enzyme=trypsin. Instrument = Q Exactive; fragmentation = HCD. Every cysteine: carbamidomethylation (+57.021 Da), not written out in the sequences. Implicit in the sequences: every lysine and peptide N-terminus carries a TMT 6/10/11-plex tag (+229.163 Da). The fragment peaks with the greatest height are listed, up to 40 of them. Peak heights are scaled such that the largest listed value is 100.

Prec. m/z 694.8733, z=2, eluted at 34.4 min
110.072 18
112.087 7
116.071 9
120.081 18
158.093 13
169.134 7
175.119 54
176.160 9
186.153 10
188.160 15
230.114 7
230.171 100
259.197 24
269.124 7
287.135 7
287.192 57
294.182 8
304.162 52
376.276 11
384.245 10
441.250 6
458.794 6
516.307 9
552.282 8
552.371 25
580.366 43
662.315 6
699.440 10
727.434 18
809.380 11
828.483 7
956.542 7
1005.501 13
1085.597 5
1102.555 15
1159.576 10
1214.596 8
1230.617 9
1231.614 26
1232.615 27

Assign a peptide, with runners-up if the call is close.
GPPVFTQEER [firm, 99%]

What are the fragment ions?
112.087,imm. R-NH3
120.081,imm. F
158.093,y1-NH3
175.119,y1
230.114,int. TQ
230.171,whole tag
259.197,a1
287.135,y2-NH3
287.192,b1
294.182,int. PPV
304.162,y2
384.245,b2
441.250,int. PPVF
552.371,a4
580.366,b4
662.315,y5
699.440,a5
727.434,b5
809.380,y6
828.483,b6
956.542,b7
1005.501,y8
1102.555,y9